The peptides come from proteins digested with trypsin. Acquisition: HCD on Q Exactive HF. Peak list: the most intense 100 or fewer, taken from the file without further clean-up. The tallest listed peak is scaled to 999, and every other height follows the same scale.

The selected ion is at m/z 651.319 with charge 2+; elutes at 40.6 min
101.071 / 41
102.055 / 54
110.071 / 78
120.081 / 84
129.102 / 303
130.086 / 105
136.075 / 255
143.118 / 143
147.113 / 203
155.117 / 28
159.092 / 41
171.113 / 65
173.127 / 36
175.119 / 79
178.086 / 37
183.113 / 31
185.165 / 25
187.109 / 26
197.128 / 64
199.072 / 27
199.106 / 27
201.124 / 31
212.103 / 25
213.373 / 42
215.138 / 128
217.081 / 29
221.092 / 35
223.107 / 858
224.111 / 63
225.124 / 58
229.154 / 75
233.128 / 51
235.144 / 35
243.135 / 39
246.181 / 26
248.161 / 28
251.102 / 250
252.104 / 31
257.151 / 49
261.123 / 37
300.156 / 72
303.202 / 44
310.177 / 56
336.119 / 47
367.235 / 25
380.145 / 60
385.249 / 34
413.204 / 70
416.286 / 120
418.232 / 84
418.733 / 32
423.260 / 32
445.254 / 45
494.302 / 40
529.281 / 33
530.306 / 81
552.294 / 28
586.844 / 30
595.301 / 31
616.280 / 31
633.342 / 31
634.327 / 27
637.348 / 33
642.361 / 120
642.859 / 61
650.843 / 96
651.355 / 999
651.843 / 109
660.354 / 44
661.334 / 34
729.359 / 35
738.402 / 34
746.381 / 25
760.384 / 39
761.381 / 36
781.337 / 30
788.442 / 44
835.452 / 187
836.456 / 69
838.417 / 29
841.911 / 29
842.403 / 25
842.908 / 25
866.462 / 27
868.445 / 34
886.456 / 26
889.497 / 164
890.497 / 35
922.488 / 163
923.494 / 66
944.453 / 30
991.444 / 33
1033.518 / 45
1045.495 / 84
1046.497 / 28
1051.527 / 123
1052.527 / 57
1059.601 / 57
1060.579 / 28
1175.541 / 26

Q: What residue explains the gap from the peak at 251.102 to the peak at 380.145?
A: Here the gap is 129.043, a match for glutamate (E) with its residue mass of 129.043.

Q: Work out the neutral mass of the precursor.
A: 1300.623 Da. Working: subtract the proton mass 1.00728 from the m/z, then multiply by 2.

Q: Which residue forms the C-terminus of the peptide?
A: Lysine, K.

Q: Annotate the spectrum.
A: 147.113 is y1, 310.177 is y2, 423.260 is y3, 494.302 is y4, 637.348 is y5, 738.402 is y6, 835.452 is y7, 418.232 is y7++, 922.488 is y8, 1051.527 is y9, 251.102 is b2, 380.145 is b3, 129.102 is y1-H2O, 130.086 is y1-NH3, 1033.518 is y9-H2O, 223.107 is a2, 413.204 is internal PTE[Methyl]A, 102.055 is immonium E, 136.075 is immonium Y, 224.111 is a2 isotope, 252.104 is b2 isotope, 418.733 is y7++ isotope, 836.456 is y7 isotope, 923.494 is y8 isotope, 1052.527 is y9 isotope

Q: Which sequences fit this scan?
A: SYESPTE[Methyl]ALYK
How sure: 0.90

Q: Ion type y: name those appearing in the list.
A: y1, y2, y3, y4, y5, y6, y7, y8 and y9.

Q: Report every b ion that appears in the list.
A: b2 and b3.

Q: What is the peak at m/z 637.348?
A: The identity of the m/z 637.348 peak is y5: the last 5 residues (EALYK), charge 1+.